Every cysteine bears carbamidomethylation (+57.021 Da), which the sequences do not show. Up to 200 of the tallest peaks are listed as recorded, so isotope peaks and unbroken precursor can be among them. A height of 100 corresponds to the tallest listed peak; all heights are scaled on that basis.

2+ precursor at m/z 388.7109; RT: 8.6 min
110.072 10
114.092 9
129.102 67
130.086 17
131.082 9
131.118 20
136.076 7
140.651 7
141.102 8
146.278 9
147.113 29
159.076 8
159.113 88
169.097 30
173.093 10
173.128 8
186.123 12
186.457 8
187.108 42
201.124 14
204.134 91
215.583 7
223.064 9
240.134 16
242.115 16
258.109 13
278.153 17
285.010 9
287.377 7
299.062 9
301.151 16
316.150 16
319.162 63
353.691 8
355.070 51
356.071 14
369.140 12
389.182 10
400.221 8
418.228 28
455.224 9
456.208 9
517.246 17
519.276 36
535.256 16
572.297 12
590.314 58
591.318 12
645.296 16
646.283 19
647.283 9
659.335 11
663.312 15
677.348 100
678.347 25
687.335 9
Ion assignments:
147.113 y1 +K
204.134 y2 +G
319.162 y3 +D
418.228 y4 +V
519.276 y5 +T
590.314 y6 +A
677.348 y7 +S
187.108 b2 +VS
129.102 y1-H2O
130.086 y1-NH3
186.123 y2-H2O
301.151 y3-H2O
400.221 y4-H2O
572.297 y6-H2O
659.335 y7-H2O
169.097 b2-H2O
240.134 b3-H2O
159.113 a2
131.082 internal SA-CO
159.076 internal SA
173.093 internal AT
173.128 internal TV-CO
201.124 internal TV
316.150 internal TVD
591.318 y6 iso1
678.347 y7 iso1
Candidate sequences:
- VSATVDGK (almost certain)
PTMs: none; Molecular formula: C32H57N9O13; Calculated monoisotopic mass: 775.4076 Da; Error: -0.4 ppm; Matched intensity: 69%; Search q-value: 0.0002; Protein match: Prothrombin (LOC106561958, A0A1S3KUC3); Position in protein: 200-207; Protein's organism: Salmo salar; Residues whose order the peaks leave open: none

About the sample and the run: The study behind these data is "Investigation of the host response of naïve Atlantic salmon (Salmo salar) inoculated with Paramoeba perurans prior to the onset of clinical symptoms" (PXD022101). Sample organism: Salmo salar. Sample conditions: material: blood serum. Cleaved with trypsin. MS/MS on Q Exactive, fragmentation by HCD.